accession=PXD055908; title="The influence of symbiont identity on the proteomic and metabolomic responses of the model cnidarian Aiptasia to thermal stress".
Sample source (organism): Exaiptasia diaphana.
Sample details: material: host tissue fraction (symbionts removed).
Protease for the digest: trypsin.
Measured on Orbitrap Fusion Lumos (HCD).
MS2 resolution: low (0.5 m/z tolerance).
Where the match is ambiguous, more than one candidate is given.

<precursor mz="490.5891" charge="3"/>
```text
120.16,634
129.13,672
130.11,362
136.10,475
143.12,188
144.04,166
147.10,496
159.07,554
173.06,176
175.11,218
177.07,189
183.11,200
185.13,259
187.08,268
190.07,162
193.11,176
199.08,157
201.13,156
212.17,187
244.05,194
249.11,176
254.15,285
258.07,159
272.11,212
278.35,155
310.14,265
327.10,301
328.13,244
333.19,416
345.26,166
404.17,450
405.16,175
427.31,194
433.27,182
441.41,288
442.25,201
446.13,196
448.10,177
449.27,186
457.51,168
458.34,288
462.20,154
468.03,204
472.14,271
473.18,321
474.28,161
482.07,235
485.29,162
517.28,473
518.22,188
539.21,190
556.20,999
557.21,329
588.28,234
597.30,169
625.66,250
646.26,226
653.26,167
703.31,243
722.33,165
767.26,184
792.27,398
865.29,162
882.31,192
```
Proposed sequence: NRID(+57.02)PNDALAWK 0.50 / (+57.02)-NRIDPNDALAWK 0.15 / none of these 0.35
Observed mass: 1468.745 Da
Fragment ions (top candidate): 556.20 b4, 129.13 y1-18, 159.07 Imm-W, 147.10 y1, 136.10 b2(2+), 517.28 y4, 404.17 y3, 333.19 y2, 557.21 b4 iso1, 327.10 b5(2+), 703.31 y6, 588.28 y5, 882.31 b7, 539.21 b4-17, 518.22 y4 iso1, 767.26 b6, 405.16 y3 iso1, 653.26 b5